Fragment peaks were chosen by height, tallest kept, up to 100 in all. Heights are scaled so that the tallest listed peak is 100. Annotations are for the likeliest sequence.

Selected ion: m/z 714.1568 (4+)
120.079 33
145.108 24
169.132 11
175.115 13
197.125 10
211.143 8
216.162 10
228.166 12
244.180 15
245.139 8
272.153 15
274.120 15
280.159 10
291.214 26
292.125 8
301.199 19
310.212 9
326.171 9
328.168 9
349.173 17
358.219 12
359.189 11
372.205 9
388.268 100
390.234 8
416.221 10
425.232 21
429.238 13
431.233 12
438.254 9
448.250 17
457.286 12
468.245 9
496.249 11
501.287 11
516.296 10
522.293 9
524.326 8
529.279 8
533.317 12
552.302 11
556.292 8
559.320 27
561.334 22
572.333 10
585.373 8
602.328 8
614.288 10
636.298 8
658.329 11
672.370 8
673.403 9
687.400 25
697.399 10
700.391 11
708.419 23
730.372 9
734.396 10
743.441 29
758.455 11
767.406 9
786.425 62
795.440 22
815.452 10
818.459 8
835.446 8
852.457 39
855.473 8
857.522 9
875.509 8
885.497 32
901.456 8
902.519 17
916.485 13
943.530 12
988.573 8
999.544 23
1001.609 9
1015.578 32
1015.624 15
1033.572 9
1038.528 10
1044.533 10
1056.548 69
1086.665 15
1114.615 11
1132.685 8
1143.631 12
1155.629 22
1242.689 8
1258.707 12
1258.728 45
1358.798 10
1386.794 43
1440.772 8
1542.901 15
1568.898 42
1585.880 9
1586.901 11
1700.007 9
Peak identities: 120.079 [immonium F]; 145.108 [intact tag]; 291.214 [y1]; 388.268 [y2]; 438.254 [y7^2]; 875.509 [y7]; 902.519 [b15-NH3^2]; 1015.578 [y9-H2O]; 1033.572 [y9]; 1038.528 [b9-NH3]
Call: [iTRAQ4plex]-GPPFAVMPNIK[iTRAQ4plex]PIVAGTGFSPVPK[iTRAQ4plex]
Estimated confidence: low
Precursor neutral mass: 2852.598 Da

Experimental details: organism=Acidithiobacillus ferrooxidans ATCC 53993. Sample conditions: strain: ATCC 53993; material: cells; itraq mix: control (114), adapted to 100 mM CdSO4 (115), 60 min shock in 75 mM CdSO4 (116). Digestion of the proteins employed trypsin. Acquired on TripleTOF 5600.